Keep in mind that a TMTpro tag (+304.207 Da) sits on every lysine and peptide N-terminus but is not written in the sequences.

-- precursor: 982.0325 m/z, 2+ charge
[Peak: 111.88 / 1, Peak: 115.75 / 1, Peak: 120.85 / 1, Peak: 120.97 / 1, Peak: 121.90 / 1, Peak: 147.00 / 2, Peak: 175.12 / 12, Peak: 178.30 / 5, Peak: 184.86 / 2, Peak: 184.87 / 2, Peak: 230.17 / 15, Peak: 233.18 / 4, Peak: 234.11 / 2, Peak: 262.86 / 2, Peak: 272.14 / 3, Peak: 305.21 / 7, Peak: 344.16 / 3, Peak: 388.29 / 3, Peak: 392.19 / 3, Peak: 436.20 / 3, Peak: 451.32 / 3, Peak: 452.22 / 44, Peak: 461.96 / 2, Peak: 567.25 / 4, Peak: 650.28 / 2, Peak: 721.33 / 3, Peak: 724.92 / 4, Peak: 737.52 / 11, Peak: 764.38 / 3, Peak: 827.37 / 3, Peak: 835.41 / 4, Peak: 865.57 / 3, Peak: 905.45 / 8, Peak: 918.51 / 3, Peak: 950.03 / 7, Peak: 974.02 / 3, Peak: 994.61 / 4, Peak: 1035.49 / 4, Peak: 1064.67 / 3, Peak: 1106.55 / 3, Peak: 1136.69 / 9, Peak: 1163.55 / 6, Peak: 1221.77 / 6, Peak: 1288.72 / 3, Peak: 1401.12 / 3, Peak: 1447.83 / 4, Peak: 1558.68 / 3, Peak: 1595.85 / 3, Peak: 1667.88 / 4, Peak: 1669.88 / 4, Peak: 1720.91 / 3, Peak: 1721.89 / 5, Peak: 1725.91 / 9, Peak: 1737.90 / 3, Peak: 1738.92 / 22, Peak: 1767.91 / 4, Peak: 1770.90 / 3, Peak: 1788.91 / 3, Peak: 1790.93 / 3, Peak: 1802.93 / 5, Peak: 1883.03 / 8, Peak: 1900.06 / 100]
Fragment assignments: y1 at 175.12 | y2-NH3 at 272.14 | intact tag at 305.21 | y3 at 452.22 | y4 at 567.25 | y5-CH4SO at 650.28 | b1 at 737.52 | y6 at 827.37 | b2 at 865.57 | y8-CH4SO at 905.45 | prec-CH4SO 2+ at 950.03 | b3 at 994.61 | b5 at 1136.69 | b8-CH4SO at 1447.83
Candidate: KQEAAIM(ox)DYNR
Probability correct: 99%
Calculated mass: 1962.0490 Da | Bonds covered: 7 of 10 | Source protein: Laminin subunit gamma-1 (Lamc1, P02468) | Observed mass: 1962.050 Da | Residues the ladder does not order: I6-M7, Y9-N10

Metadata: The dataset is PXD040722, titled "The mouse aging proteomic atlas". Organism: Mus musculus. Sample details: strain: C57BL/6J; genotype: wild type; mixed in run: ages 6, 15, 24 and 30 months. The protease here was trypsin. Measurements were performed with Orbitrap Fusion Lumos as the instrument.